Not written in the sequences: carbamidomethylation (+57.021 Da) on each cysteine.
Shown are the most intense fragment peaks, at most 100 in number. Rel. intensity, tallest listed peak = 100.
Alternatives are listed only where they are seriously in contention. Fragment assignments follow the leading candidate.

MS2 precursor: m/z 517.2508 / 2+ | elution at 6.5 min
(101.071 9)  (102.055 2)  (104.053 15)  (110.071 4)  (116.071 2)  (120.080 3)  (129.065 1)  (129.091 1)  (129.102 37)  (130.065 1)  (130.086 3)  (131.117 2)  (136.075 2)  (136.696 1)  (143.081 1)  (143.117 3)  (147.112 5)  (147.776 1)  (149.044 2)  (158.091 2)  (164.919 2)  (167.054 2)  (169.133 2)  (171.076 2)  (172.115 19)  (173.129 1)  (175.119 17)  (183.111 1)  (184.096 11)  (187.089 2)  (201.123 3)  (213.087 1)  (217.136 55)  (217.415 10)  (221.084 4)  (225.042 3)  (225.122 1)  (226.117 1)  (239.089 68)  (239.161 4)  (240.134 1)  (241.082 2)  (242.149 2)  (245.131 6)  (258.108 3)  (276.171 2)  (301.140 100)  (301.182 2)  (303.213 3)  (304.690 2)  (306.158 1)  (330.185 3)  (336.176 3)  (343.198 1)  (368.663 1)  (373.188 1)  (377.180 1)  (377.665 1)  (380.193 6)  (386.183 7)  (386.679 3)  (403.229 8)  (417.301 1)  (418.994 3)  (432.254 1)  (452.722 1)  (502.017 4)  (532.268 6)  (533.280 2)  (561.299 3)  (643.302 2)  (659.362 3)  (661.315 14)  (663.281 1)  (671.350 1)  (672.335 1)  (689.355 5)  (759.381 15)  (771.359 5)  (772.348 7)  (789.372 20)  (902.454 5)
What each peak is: 101.071: imm(Q), 102.055: imm(E), 104.053: imm(M), 158.091: y1-NH3, 175.119: y1, 217.136: a2, 245.131: b2, 373.188: b3, 386.183: y5-H2O++, 386.679: y5-NH3++, 403.229: y2, 532.268: y3, 643.302: y4-H2O, 661.315: y4, 771.359: y5-H2O, 772.348: y5-NH3, 789.372: y5, 902.454: y6
Top hit: MLQEEK(+100.02)R
ID confidence: favoured, 80%
Other contenders: MLQEDELR (outside chance, 20%)
The evidence is split between these peptides.
Measured neutral mass: 1032.487 Da

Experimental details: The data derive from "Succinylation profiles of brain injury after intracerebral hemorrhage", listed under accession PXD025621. Organism of origin: Mus musculus. Brain tissue lysed in urea buffer with nicotinamide and trichostatin A, trypsin-digested, succinyllysine peptides enriched with antibody beads, C18 ZipTip desalting; EASY-nLC 1200 reverse-phase gradient, Q Exactive HF(-X) data-dependent HCD, label-free quantification. Experimental condition: strain: C57BL/6; material: brain tissue; treatment: sham (saline injection); time: 3 days after surgery; extract: succinyllysine-enriched peptides. Proteins were digested with trypsin. Fragmentation by HCD; spectra measured on Q Exactive HF.